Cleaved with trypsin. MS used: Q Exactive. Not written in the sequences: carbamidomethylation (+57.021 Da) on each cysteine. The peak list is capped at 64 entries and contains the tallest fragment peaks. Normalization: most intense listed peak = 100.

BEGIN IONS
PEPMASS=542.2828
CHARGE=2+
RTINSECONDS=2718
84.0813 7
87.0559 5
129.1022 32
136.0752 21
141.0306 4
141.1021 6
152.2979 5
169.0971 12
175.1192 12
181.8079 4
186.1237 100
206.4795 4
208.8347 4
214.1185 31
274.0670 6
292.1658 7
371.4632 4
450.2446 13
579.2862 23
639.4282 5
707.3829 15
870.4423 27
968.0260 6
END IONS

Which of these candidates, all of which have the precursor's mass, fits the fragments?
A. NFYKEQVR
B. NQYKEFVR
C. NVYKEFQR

Final answer: C, NVYKEFQR. How many b and y ions does each candidate match? 1 for A, 1 for B and 6 for C.

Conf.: high, 99%
Identified fragments: [(175.12, "y1"), (450.24, "y3"), (579.29, "y4"), (707.38, "y5"), (870.44, "y6"), (214.12, "b2"), (87.06, "a1"), (186.12, "a2"), (292.17, "int(YK)"), (84.08, "K-NH3 immonium"), (136.08, "Y immonium")]